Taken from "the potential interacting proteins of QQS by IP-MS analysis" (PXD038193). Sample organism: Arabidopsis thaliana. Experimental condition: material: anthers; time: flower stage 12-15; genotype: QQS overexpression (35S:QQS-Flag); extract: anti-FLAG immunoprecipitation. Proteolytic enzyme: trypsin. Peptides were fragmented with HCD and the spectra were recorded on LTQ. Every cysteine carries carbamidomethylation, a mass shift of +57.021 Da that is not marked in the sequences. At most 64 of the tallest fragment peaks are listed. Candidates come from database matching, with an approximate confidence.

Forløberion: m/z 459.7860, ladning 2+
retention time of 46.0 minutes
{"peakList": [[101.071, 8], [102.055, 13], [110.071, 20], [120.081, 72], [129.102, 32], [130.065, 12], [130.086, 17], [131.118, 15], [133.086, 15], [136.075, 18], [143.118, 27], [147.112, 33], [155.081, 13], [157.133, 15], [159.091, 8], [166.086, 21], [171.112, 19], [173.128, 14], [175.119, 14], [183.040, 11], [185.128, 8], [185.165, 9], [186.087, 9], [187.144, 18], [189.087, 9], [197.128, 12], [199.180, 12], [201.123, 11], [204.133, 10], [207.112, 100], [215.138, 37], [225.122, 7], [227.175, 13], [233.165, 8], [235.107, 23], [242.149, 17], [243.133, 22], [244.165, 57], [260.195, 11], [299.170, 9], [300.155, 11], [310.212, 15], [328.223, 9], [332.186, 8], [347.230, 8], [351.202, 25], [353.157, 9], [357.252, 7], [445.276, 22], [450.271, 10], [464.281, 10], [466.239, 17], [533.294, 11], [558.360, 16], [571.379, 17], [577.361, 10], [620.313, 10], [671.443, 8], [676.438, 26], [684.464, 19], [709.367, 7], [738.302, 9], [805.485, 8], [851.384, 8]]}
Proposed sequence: LQ[+0.9840]LIVFGK
Match confidence: 90%
Runners-up: LEVLLGFK, 10%
Modifications: deamidation on Q2
Elemental formula: C45H75N9O11
Mass error: -1.3 ppm
Cleavages seen: 6 of 7
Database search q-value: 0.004
Precursor neutral mass: 917.557 Da
Annotation, assuming the first: 120.081 is Imm-F, 129.102 is y(1)-H2O, 130.086 is y(1)-NH3, 147.112 is y(1), 204.133 is y(2), 215.138 is a(2), 225.122 is b(2)-H2O, 243.133 is b(2), 328.223 is a(3), 351.202 is y(3), 450.271 is y(4), 676.438 is y(6), 805.485 is y(7)